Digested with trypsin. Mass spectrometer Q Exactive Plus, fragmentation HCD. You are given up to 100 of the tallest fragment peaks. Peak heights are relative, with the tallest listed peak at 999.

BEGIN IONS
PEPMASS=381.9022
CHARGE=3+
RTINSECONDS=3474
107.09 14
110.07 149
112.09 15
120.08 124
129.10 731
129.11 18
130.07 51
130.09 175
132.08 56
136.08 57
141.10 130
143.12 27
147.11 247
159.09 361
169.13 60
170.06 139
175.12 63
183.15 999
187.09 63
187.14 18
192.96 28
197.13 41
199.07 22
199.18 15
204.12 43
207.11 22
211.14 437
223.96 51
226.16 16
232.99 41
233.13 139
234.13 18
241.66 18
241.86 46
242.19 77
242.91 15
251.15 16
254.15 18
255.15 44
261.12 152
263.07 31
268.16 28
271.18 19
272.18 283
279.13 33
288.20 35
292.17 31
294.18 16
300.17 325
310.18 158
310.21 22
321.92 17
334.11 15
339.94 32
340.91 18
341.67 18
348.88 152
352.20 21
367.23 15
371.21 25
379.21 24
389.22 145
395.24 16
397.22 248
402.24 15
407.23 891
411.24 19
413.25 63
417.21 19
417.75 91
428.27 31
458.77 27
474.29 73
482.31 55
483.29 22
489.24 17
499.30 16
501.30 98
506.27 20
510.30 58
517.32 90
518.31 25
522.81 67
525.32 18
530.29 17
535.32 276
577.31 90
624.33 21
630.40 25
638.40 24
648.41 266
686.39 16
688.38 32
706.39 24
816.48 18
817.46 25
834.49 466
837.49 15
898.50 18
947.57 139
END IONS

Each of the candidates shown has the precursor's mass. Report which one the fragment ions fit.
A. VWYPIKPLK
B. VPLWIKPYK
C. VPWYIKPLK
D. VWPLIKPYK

The answer is B. A count of matched b and y ions gives 3 for A, 15 for B, 6 for C and 9 for D.

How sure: 99%
Fragment ions: 129.10 [y(1)-H2O], 130.09 [y(1)-NH3], 136.08 [imm Y], 147.11 [y(1)], 159.09 [imm W], 169.13 [a(2)], 197.13 [b(2)], 204.12 [y(3)^2+], 268.16 [y(4)^2+], 292.17 [y(2)-H2O], 310.18 [y(2)], 310.21 [b(3)], 348.88 [y(8)^3+], 389.22 [y(3)-H2O], 397.22 [int. PLW], 407.23 [y(3)], 413.25 [int. LWI], 417.75 [y(6)^2+], 428.27 [int. WIK], 474.29 [y(7)^2+], 499.30 [b(8)^2+], 510.30 [int. PLWI], 517.32 [y(4)-H2O], 522.81 [y(8)^2+], 525.32 [int. WIKP], 535.32 [y(4)], 648.41 [y(5)], 817.46 [y(6)-NH3], 834.49 [y(6)], 947.57 [y(7)]